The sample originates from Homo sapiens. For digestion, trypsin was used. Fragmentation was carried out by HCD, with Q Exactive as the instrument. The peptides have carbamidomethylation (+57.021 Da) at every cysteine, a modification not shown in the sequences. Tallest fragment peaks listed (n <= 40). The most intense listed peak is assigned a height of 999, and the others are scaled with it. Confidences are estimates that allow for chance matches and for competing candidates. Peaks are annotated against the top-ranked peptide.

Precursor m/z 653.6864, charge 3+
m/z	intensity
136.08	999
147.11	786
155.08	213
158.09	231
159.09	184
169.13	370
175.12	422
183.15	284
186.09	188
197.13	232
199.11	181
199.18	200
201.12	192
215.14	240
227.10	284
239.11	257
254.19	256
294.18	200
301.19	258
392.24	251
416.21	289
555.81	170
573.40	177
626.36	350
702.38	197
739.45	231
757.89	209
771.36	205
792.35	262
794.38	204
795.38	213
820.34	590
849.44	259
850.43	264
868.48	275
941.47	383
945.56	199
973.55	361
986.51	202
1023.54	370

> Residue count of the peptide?
A total of 17 residues.

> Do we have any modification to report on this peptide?
No reportable modification.

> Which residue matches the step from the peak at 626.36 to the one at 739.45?
Observed 113.09, residue mass 113.08, matched to leucine or isoleucine (L/I).

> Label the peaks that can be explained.
immonium Y = 136.08, y1 = 147.11, b10++ = 555.81, b6 = 626.36, y6 = 702.38, b7 = 739.45, b13++ = 757.89, y7 = 849.44, b15++ = 850.43, b9 = 973.55, y8 = 986.51

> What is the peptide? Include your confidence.
RVPATTLYAHFEQANIK [99%]

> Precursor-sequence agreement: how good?
The calculated value is m/z 653.6864, and the resulting error is 0.0 ppm.

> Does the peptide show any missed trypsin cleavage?
The count is 1, after R1.